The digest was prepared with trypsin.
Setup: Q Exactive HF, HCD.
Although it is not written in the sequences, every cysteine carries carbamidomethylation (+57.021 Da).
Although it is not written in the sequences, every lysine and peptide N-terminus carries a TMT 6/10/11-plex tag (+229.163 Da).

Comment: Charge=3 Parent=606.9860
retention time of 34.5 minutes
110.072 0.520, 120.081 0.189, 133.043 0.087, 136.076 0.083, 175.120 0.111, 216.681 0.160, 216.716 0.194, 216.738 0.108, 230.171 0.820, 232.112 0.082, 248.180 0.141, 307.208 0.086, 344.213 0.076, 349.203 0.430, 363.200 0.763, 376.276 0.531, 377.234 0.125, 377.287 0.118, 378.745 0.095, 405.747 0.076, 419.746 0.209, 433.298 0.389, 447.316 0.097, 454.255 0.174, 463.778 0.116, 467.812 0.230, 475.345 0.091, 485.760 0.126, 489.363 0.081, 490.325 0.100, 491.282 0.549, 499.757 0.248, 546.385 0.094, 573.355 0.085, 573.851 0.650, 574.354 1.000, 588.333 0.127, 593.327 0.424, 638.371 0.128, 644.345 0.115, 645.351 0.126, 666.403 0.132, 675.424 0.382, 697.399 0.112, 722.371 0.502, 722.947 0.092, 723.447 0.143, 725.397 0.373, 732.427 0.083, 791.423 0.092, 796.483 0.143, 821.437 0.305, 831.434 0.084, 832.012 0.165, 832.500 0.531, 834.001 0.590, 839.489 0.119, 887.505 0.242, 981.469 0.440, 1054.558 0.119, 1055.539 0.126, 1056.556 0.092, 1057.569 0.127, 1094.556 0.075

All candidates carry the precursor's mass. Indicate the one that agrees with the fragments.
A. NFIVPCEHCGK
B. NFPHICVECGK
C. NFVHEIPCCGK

B, which is NFPHICVECGK.

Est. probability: 99%
Assignments: 110.072 is H immonium, 120.081 is F immonium, 133.043 is C(cam) immonium, 230.171 is whole tag, 344.213 is b1, 363.200 is b4 2+, 376.276 is y1, 419.746 is b5 2+, 433.298 is y2, 491.282 is b2, 499.757 is b6 2+, 588.333 is b3, 593.327 is y3, 697.399 is a4, 722.371 is y4, 725.397 is b4, 821.437 is y5, 981.469 is y6, 1094.556 is y7